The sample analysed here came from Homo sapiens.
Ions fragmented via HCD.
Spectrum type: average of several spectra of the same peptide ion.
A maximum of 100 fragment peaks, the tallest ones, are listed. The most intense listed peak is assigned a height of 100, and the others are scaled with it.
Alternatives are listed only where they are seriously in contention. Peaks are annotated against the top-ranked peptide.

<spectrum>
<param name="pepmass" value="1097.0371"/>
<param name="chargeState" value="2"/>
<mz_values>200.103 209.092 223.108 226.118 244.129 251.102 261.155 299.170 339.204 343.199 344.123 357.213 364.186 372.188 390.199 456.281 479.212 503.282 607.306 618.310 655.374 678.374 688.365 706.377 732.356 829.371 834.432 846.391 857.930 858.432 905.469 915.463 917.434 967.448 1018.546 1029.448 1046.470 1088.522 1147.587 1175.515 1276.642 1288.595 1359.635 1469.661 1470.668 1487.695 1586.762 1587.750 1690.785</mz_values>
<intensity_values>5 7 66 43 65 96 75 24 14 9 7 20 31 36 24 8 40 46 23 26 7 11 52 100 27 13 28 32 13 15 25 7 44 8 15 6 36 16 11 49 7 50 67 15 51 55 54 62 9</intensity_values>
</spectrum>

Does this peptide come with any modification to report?
No modification to report.

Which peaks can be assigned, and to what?
261.155 = y2 | 390.199 = y3 | 503.282 = y4 | 618.310 = y5 | 732.356 = y6 | 846.391 = y7 | 917.434 = y8 | 1046.470 = y9 | 1175.515 = y10 | 1288.595 = y11 | 1359.635 = y12 | 1487.695 = y13 | 1586.762 = y14 | 857.930 = y15^2 | 251.102 = b2 | 364.186 = b3 | 479.212 = b4 | 607.306 = b5 | 706.377 = b6 | 834.432 = b7 | 905.469 = b8 | 1018.546 = b9 | 1147.587 = b10 | 1276.642 = b11 | 1690.785 = b15 | 244.129 = y2-NH3 | 372.188 = y3-H2O | 829.371 = y7-NH3 | 1029.448 = y9-NH3 | 1470.668 = y13-NH3 | 688.365 = b6-H2O | 223.108 = a2 | 678.374 = a6 | 1088.522 = precursor-NH3^2 | 200.103 = internal QA | 299.170 = internal VQA | 343.199 = internal DKV | 344.123 = internal NND | 357.213 = internal LDK | 456.281 = internal LDKV | 858.432 = y15^2 isotope | 1587.750 = y14 isotope

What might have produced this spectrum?
SYLDKVQALEEANNDLENK
Confidence: confident
Alternatives: none close

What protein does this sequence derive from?
Keratin, type I cytoskeletal 9 (KRT9, P35527), residues 166 to 184.

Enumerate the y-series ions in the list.
y2, y3, y4, y5, y6, y7, y8, y9, y10, y11, y12, y13, y14 and y15.

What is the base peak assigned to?
mz=706.377; ion=b6; description=the first 6 residues (SYLDKV), charge 1+